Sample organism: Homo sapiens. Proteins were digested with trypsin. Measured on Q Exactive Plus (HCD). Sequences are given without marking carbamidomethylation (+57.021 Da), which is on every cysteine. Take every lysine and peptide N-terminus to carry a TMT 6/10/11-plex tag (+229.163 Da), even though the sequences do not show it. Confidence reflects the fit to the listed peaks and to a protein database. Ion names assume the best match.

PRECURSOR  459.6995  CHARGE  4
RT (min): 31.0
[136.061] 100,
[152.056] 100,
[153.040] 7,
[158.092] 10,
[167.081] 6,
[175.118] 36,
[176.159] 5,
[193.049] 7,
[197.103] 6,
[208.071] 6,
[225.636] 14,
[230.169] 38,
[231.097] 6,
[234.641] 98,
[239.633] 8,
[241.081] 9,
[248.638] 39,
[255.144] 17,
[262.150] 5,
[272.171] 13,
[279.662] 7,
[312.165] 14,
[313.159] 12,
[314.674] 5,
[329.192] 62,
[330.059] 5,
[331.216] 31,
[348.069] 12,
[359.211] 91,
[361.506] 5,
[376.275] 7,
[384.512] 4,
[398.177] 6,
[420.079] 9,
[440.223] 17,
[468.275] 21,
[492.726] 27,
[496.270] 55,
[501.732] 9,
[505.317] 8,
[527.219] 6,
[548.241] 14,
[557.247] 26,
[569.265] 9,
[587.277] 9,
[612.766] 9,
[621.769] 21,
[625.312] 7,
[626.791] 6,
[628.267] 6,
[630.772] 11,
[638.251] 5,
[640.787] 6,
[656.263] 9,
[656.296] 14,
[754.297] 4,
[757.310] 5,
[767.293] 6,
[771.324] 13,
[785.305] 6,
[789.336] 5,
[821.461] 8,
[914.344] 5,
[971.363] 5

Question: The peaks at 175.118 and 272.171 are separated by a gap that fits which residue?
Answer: gap=97.053; residue=proline (P); residue mass=97.053

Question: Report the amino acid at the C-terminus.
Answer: R (arginine).

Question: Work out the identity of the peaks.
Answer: y1 = 175.12, y2 = 272.17, y3 = 329.19, y5 = 587.28, b1 = 359.21, b2 = 496.27, b2^2 = 248.64, b3 = 625.31, b3^2 = 313.16, b7^3 = 361.51, b10^2 = 754.30, y1-17 = 158.09, y2-17 = 255.14, y3-17 = 312.17, y4-18 = 440.22, y5-18 = 569.27, y6-98 = 656.30, y7-98 = 771.32, y9-98^2 = 492.73, y10-98^2 = 557.25, y11-98^2 = 621.77, b2-18^2 = 239.63, b9-98^2 = 640.79, a1 = 331.22, a2 = 468.28, whole tag = 230.17

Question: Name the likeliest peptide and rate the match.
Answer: EHEEGRDS[Phospho]EEGPR [secure, 99%]